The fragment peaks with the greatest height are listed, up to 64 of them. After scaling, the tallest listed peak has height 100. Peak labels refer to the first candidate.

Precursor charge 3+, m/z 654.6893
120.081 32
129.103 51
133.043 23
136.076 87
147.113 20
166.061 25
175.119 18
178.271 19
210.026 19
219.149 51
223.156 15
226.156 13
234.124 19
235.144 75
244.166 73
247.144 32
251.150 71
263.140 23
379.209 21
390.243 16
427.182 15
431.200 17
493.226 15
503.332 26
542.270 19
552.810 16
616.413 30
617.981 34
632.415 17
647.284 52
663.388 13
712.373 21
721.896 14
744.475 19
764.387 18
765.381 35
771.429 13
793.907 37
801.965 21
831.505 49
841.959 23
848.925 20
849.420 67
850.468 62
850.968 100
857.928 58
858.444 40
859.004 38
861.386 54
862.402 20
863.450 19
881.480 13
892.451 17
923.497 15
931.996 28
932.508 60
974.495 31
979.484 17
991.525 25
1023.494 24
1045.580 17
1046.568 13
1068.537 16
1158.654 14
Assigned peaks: 147.113: y1 | 632.415: y5 | 1045.580: y9 | 1158.654: y10 | 721.896: y12^2+ | 771.429: y13^2+ | 850.468: y15^2+ | 931.996: y16^2+ | 263.140: b2 | 129.103: y1-H2O | 841.959: y15-NH3^2+ | 923.497: y16-NH3^2+ | 235.144: a2 | 120.081: imm. F | 136.076: imm. Y | 850.968: y15^2+ M+1
Best match: VYGTVFHINQGNPFKLK - 0.99
Mods: none | Formula: C93H140N24O23 | Calculated monoisotopic mass: 1961.0523 Da | Explained intensity: 30% | Source protein: Glycine N-acyltransferase-like protein Keg1 (Keg1, Q9DCY0) | Species: Mus musculus | Observed mass: 1961.046 Da | Order taken from the database: G3-T4, F6-H7, N9-N12, P13-L16

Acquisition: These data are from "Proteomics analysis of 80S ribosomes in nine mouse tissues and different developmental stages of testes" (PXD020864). The material is from Mus musculus. Conditions of this sample: material: kidney; time: adult; extract: 80S ribosome (monosome) proteins. The proteins were cleaved with trypsin. Measured on Orbitrap Fusion Lumos (HCD).